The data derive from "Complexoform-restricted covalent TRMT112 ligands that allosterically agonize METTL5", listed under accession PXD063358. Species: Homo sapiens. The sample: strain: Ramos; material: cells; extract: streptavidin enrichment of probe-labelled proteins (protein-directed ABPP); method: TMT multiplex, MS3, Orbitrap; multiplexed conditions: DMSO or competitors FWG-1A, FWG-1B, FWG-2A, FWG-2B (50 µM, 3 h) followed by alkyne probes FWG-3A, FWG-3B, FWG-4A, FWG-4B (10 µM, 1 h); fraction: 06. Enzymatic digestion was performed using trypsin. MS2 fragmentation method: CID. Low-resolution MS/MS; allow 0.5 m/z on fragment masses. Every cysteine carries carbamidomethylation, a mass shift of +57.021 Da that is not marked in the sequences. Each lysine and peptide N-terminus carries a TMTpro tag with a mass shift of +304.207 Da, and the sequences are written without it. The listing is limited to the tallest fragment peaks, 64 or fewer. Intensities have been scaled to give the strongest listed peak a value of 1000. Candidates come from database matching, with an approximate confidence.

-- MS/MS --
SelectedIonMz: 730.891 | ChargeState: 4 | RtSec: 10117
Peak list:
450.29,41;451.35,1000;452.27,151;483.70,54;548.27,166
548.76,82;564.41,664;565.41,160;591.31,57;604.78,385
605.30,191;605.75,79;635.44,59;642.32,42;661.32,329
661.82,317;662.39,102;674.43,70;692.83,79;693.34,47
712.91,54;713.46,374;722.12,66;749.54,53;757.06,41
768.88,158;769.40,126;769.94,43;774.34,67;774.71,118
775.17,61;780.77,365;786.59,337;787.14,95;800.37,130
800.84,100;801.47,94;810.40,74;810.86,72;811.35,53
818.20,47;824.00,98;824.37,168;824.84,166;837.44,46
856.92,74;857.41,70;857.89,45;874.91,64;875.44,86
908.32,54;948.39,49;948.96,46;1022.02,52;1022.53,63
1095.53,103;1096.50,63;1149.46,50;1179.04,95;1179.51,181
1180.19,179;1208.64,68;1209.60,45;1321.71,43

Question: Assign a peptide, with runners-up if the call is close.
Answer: {"LQQYEEIIQSTEEFENALK": "near certain, 99%"}

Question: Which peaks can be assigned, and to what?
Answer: 451.35 is y1; 564.41 is y2; 604.78 is b7++; 548.27 is b6++; 565.41 is y2 isotope; 768.88 is b10++; 452.27 is y1 isotope; 800.37 is y11++; 1095.53 is b6; 1179.04 is b17++ or y17-H2O++; 692.83 is y9++; 856.92 is y12++; 674.43 is b3; 1208.64 is b7; 1096.50 is b6 isotope; 635.44 is y3; 749.54 is y4; 1022.02 is b14++; 837.44 is b4; 1209.60 is b7 isotope; 1321.71 is b8; 642.32 is y8++

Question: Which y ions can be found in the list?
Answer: y1, y2, y3, y4, y8, y9, y11 and y12.

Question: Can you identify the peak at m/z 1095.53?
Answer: The signal at m/z 1095.53 is annotated b6: the first 6 residues (LQQYEE), charge 1+.